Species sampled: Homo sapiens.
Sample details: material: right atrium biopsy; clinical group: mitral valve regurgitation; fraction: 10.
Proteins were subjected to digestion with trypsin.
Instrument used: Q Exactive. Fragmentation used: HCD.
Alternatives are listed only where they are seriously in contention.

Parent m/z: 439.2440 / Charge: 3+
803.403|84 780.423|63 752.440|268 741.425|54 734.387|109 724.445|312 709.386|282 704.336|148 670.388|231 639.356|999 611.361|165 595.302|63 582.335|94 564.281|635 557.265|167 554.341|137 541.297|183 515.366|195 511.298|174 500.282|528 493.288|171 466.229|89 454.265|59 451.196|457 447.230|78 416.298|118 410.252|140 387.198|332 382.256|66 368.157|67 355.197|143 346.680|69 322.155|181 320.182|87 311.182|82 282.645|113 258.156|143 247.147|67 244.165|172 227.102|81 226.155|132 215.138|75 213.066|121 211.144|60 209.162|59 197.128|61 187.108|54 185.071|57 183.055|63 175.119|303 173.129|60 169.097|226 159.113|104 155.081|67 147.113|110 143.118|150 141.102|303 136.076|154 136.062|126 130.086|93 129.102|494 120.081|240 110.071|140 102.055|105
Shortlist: {"RPGVTAGILEM[Oxidation]R": 0.99}
Calculated mass: 1314.7078 Da | Error: +1.8 ppm | Explained intensity: 56% | Bonds covered: 9 of 11 | Measured neutral mass: 1314.710 Da | Residues whose order the peaks leave open: R1-G3
Identified fragments:
639.356 → b7
564.281 → y4
500.282 → y4-CH4SO
451.196 → y3
387.198 → y3-CH4SO
724.445 → a8
175.119 → y1
752.440 → b8
670.388 → y6-CH4SO
322.155 → y2
511.298 → b5
493.288 → b5-H2O
611.361 → a7
355.197 → PGVT internal
258.156 → y2-CH4SO
410.252 → b4
554.341 → a6
282.645 → y4++
734.387 → y6
102.055 → imm. E
582.335 → b6
320.182 → b7++
311.182 → b3
247.147 → b5-H2O++
382.256 → a4
741.425 → y7-CH4SO